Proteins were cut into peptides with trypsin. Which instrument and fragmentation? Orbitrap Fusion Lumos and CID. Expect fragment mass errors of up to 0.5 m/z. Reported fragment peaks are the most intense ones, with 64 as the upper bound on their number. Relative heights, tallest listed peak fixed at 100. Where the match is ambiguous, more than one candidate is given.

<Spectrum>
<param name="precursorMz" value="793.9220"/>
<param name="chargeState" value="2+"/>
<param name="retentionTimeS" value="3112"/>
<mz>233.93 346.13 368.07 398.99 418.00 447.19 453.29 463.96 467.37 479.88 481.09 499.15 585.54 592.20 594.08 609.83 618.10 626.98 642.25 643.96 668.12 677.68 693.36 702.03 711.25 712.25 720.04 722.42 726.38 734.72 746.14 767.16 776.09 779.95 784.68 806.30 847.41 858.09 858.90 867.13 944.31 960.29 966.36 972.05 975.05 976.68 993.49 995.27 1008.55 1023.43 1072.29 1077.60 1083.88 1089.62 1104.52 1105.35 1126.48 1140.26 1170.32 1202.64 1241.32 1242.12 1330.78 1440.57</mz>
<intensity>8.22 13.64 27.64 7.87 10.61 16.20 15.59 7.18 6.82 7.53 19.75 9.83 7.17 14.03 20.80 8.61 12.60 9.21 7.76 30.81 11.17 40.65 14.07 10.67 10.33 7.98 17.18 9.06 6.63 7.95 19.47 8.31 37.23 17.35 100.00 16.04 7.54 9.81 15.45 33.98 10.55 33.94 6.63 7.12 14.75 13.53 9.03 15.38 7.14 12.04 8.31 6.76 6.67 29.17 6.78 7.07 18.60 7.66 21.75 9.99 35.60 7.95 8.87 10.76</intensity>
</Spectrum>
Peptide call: QQQIETLQAELASK
Estimated probability: 99%
Molecular formula: C67H115N19O25; Calculated mass: 1585.8312 Da; Precursor error: -1.1 ppm; Bond coverage: 9 of 13; Observed mass: 1585.829 Da; Stretches of unproven order: T6-L7, A9-E10, L11-A12
Peaks accounted for:
y2 233.93
b3-NH3 368.07
y4 418.00
b4-H2O 479.88
b4-NH3 481.09
y6 618.10
b5 626.98
b6-NH3 711.25
y7 746.14
parent-H2O++ 784.68
y9 960.29
b9-NH3 1023.43
y10-NH3 1072.29
y10 1089.62
y11 1202.64
y12 1330.78
b13 1440.57